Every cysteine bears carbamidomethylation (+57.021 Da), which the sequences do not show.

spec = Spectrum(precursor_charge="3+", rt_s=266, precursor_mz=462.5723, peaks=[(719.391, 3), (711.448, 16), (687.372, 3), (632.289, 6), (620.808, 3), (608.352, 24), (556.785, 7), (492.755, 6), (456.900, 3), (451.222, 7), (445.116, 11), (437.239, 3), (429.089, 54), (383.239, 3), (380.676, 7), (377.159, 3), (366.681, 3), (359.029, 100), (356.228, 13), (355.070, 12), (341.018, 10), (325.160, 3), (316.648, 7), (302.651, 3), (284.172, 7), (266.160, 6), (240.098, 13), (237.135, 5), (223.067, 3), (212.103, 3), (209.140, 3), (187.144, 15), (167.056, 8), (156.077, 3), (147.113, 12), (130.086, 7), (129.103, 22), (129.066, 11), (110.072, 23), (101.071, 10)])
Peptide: QQQQHQPQVHK
Est. probability: 99%
Runners-up: nothing close
Modifications: none; Elemental formula: C58H92N22O18; Calculated mass: 1384.6960 Da; Intensity explained: 37%; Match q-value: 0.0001; Measured neutral mass: 1384.695 Da
Ion assignments: 147.113 is y1, 284.172 is y2, 383.239 is y3, 608.352 is y5, 437.239 is y7++, 129.103 is y1-H2O, 130.086 is y1-NH3, 266.160 is y2-H2O, 719.391 is y6-NH3, 492.755 is y8-NH3++, 556.785 is y9-NH3++, 620.808 is y10-NH3++, 240.098 is b2-NH3, 632.289 is b5-H2O, 316.648 is b5-H2O++, 380.676 is b6-H2O++, 101.071 is a1, 456.900 is precursor-NH3+++, 110.072 is imm. H

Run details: The sample analysed here came from Nasonia vitripennis. The peptides result from digestion with trypsin. Acquired on Q Exactive HF.